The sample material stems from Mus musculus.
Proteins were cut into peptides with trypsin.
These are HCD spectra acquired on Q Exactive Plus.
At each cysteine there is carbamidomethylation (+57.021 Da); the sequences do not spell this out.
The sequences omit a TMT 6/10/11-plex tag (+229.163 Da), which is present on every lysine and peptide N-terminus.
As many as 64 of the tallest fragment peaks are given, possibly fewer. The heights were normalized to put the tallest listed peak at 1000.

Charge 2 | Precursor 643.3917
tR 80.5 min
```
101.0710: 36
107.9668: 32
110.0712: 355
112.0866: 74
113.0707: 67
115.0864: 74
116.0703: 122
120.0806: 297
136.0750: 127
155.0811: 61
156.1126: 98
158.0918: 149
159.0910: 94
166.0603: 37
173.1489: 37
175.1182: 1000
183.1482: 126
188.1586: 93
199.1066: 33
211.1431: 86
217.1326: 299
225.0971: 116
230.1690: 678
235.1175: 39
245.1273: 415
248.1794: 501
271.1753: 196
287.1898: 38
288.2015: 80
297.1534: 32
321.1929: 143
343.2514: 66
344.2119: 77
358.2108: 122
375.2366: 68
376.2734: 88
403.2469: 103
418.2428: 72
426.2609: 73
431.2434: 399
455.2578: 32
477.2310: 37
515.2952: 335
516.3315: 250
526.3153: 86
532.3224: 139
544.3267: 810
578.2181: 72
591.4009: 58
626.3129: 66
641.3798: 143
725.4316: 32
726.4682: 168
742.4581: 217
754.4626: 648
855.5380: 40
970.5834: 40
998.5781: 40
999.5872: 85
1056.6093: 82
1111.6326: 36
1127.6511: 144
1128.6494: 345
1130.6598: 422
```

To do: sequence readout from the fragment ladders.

At charge 2+, a precursor m/z of 643.3917 gives a neutral mass of 1284.769 Da.

Beginning at water plus a proton (19.018), read the y ions from the C-terminus:
y1 175.1182: +156.1004 = R
y2 288.2015: +113.0833 = L/I
y4 532.3224: +244.1209 = possibly F + P, or L/I + M
y6 742.4581: +210.1357 = possibly L/I + P
y7 855.5380: +113.0799 = L/I
y9 999.5872: +144.0492 = possibly G + S
What remains between the final y ion and the whole peptide (MH+)? 286.19 = G with the terminal +229.16

b series (read from the N-terminus; start 1.007, a proton):
b1 287.1898: +286.1825 = G with the terminal +229.16
b2 344.2119: +57.0221 = G
b3 431.2434: +87.0315 = S
b4 544.3267: +113.0833 = L/I
b5 641.3798: +97.0531 = P
b6 754.4626: +113.0828 = L/I
b8 998.5781: +244.1155 = possibly F + P, or L/I + M
Subtracting water and the last b ion from MH+: 269.19 = possibly L/I + R

Sequence with mass gaps: GGSLPL{244.1155}LR. Each L may be isoleucine.

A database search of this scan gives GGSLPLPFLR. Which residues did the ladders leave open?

The gap of 244.1155 is PF, calculated 244.121.
The whole peptide comes to 1284.776 Da, against 1284.769 measured.

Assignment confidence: very strong
Assignments: 112.0866 is immonium R-NH3 | 120.0806 is immonium F | 158.0918 is y1-NH3 | 175.1182 is y1 | 183.1482 is internal-LP-CO | 211.1431 is internal-LP | 217.1326 is internal-PF-CO | 230.1690 is whole tag | 245.1273 is internal-PF | 271.1753 is y2-NH3 | 287.1898 is b1 | 288.2015 is y2 | 344.2119 is b2 | 358.2108 is internal-LPF | 403.2469 is a3 | 418.2428 is y3-NH3 | 431.2434 is b3 | 515.2952 is y4-NH3 | 516.3315 is a4 | 526.3153 is b4-H2O | 532.3224 is y4 | 544.3267 is b4 | 641.3798 is b5 | 725.4316 is y6-NH3 | 726.4682 is a6 | 742.4581 is y6 | 754.4626 is b6 | 855.5380 is y7 | 970.5834 is a8 | 998.5781 is b8 | 999.5872 is y9